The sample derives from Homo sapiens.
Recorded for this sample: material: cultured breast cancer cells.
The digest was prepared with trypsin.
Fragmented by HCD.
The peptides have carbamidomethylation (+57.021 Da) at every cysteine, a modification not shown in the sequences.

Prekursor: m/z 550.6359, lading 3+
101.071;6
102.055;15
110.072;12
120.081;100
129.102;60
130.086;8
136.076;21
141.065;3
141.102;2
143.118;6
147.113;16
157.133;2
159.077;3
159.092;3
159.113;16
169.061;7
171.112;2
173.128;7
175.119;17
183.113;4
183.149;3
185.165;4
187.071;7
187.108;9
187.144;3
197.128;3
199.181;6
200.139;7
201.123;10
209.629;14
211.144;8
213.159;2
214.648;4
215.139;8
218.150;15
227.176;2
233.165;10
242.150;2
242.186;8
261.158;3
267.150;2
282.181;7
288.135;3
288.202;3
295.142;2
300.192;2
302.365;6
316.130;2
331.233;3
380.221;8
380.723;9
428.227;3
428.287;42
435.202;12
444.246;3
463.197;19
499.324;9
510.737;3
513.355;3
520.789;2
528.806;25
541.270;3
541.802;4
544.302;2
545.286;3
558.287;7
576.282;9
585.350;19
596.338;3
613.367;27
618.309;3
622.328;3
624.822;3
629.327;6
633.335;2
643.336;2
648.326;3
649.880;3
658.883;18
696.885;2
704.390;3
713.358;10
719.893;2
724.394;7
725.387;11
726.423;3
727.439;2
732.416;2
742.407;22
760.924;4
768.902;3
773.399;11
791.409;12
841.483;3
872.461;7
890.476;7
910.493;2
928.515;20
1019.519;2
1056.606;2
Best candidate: EGFFLKSVENAPLAK, probability 99%
Modified residues: none; Precursor error: +2.1 ppm; Explained intensity: 68%; Bond coverage: 14 of 14
Ions assigned: a(1) at 102.055 | imm F at 120.081 | y(1)-H2O at 129.102 | y(1)-NH3 at 130.086 | y(1) at 147.113 | a(2) at 159.077 | internal SV-CO at 159.113 | b(2)-H2O at 169.061 | internal PL-CO at 183.149 | b(2) at 187.071 | internal SV at 187.108 | y(2)-H2O at 200.139 | y(2)-NH3 at 201.123 | internal PL at 211.144 | y(4)²⁺ at 214.648 | y(2) at 218.150 | internal FL-CO at 233.165 | internal LK at 242.186 | internal FL at 261.158 | internal FF-CO at 267.150 | internal APL at 282.181 | internal FF at 295.142 | b(3)-H2O at 316.130 | y(3) at 331.233 | y(4) at 428.287 | internal KSVE at 444.246 | b(4)-H2O at 463.197 | y(5) at 499.324 | y(10)²⁺ at 528.806 | y(11)²⁺ at 585.350 | y(6)-NH3 at 596.338 | y(6) at 613.367 | y(12)-H2O²⁺ at 649.880 | y(12)²⁺ at 658.883 | y(7)-H2O at 724.394 | y(7)-NH3 at 725.387 | y(13)²⁺ at 732.416 | y(7) at 742.407 | y(14)²⁺ at 760.924 | b(7)-H2O at 791.409 | y(8) at 841.483 | b(8)-H2O at 890.476 | y(9)-H2O at 910.493 | y(9) at 928.515 | b(9)-H2O at 1019.519 | y(10) at 1056.606